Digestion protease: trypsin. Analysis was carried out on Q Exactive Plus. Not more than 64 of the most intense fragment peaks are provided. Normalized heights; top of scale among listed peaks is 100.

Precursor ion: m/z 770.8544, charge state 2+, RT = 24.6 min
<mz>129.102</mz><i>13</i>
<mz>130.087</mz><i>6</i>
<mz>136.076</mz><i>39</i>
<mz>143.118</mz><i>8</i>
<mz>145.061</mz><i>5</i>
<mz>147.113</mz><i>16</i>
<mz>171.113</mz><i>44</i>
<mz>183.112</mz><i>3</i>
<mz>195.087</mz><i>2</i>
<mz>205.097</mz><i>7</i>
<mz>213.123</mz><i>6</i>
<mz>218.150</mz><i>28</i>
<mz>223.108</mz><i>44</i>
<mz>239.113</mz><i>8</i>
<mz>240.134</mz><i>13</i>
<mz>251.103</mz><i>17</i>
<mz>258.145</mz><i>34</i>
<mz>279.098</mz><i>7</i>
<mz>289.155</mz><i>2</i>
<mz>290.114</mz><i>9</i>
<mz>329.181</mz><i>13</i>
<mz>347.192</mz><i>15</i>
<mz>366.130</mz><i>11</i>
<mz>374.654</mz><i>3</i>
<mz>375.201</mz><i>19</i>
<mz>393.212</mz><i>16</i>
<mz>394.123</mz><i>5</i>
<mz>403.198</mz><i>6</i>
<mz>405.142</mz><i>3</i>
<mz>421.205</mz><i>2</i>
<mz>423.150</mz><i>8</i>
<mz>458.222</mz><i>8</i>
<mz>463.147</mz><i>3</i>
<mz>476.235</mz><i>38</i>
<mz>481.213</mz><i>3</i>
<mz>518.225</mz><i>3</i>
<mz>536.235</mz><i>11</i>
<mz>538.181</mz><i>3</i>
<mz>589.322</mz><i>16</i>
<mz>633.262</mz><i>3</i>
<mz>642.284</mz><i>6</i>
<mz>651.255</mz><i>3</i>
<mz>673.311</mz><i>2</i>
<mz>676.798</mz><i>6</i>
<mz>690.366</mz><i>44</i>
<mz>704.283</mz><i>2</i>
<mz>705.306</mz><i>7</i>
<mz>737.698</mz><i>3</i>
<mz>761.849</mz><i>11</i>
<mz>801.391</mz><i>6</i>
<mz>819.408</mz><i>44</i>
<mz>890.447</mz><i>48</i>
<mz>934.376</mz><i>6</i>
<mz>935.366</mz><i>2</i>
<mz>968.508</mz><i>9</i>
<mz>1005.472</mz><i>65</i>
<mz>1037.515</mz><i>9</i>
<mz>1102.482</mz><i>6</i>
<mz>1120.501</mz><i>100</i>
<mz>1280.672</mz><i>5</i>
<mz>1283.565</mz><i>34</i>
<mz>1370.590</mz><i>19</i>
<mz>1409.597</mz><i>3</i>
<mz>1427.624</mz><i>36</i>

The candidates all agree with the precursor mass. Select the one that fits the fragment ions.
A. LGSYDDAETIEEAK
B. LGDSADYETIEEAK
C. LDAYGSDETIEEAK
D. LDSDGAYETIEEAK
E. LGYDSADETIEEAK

A, namely LGSYDDAETIEEAK.

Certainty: 0.99
Fragment matches:
- 147.11: y1 +K
- 218.15: y2 +A
- 347.19: y3 +E
- 476.24: y4 +E
- 589.32: y5 +I
- 690.37: y6 +T
- 819.41: y7 +E
- 890.45: y8 +A
- 1005.47: y9 +D
- 1120.50: y10 +D
- 1283.57: y11 +Y
- 642.28: y11++
- 1370.59: y12 +S
- 1427.62: y13 +G
- 171.11: b2 +LG
- 258.15: b3 +S
- 421.21: b4 +Y
- 536.24: b5 +D
- 129.10: y1-H2O
- 130.09: y1-NH3
- 329.18: y3-H2O
- 458.22: y4-H2O
- 801.39: y7-H2O
- 1102.48: y10-H2O
- 676.80: y12-H2O++
- 1409.60: y13-H2O
- 705.31: y13-H2O++
- 240.13: b3-H2O
- 403.20: b4-H2O
- 518.23: b5-H2O
- 704.28: b7-H2O
- 934.38: b9-H2O
- 143.12: a2
- 393.21: a4
- 761.85: p-H2O++
- 145.06: internal GS
- 223.11: internal SY-CO
- 251.10: internal SY
- 279.10: internal YD
- 366.13: internal SYD
- 394.12: internal YDD
- 423.15: internal GSYD
- 136.08: imm. Y